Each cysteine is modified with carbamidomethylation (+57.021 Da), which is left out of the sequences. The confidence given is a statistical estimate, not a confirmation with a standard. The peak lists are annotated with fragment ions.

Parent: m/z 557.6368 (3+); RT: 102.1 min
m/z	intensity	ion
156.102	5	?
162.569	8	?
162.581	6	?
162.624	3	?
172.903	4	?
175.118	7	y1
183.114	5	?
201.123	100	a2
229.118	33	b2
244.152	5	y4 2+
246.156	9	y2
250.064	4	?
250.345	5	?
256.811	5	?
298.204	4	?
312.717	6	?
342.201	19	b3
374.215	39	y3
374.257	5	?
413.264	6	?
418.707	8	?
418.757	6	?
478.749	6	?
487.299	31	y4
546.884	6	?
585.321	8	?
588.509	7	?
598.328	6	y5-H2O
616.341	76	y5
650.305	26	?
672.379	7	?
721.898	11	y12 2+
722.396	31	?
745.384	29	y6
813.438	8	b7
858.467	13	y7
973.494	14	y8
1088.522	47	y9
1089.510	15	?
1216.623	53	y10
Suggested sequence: DILLKDDLEEIQAR [99%]
PTMs: none
Formula: C72H123N19O26
Precursor error: -0.1 ppm
Explained intensity: 73%
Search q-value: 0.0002
Source protein: NADH-cytochrome b5 reductase (LOC113055191, A0A6P6KXJ4)
Protein positions: 218-231
Neutral mass: 1669.889 Da
Residues whose order the peaks leave open: D1-I2

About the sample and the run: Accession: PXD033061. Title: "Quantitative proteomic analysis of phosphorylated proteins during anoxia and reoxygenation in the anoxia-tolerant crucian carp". Source species: Carassius carassius. Conditions of this sample: material: brain; extract: phosphopeptides (TiO2 enrichment). Digestion: trypsin. Data were collected on Q Exactive.